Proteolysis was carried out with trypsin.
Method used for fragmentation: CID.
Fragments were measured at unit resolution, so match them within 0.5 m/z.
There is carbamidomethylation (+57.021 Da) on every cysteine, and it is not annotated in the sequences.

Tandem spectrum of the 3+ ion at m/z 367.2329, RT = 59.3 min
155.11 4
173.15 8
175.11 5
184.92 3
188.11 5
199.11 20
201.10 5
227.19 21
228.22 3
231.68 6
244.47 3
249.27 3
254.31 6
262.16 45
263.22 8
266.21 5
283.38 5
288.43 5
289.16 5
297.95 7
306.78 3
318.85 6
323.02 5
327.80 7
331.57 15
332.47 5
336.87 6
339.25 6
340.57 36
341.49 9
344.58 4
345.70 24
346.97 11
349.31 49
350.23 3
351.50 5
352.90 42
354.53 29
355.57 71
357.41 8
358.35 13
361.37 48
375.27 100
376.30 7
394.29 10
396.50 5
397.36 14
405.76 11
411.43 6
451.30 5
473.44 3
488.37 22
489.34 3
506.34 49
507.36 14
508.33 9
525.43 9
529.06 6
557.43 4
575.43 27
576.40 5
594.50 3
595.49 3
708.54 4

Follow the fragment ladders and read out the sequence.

Precursor m/z = 367.2329, charge = 3+, neutral mass = 1098.677 Da.

Beginning at water plus a proton (19.018), read the y ions from the C-terminus:
y1 175.11: +156.09 = R
y2 262.16: +87.05 = S
y3 375.27: +113.11 = L/I
y4 488.37: +113.10 = L/I
y5 575.43: +87.06 = S
Between the last y ion and the whole peptide (MH+): 524.25 = an open gap

b ions read from the N-terminal end; the starting point is a proton (1.007):
b? 155.11: +154.10 = a gap that fits G + P (order open)
b? 283.38: +128.27 = K/Q
b? 525.43: +242.05 = a gap that fits E + L/I, or K/Q + N (order open)

What the steps support is [154.10](K/Q)[242.05]SLLSR; they leave the rest open. Leu and Ile weigh the same, so both are written L.

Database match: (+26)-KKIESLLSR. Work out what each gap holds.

The gap of 154.10 is (+26)-K, calculated 154.111.
The gap of 242.05 is IE, calculated 242.127.
Whole peptide: calculated 1098.676 Da, measured 1098.677.

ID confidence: 0.90
Matched peaks: 375.27 = y3 | 361.37 = precursor-H2O^3+ | 262.16 = y2 | 352.90 = y6^2+ | 575.43 = y5 | 488.37 = y4 | 358.35 = y3-NH3 | 525.43 = b4 | 376.30 = y3 isotope | 283.38 = b2 | 266.21 = b2-NH3 | 175.11 = y1 | 576.40 = y5 isotope | 155.11 = b1 | 306.78 = b5^2+ | 489.34 = y4 isotope | 473.44 = y8^2+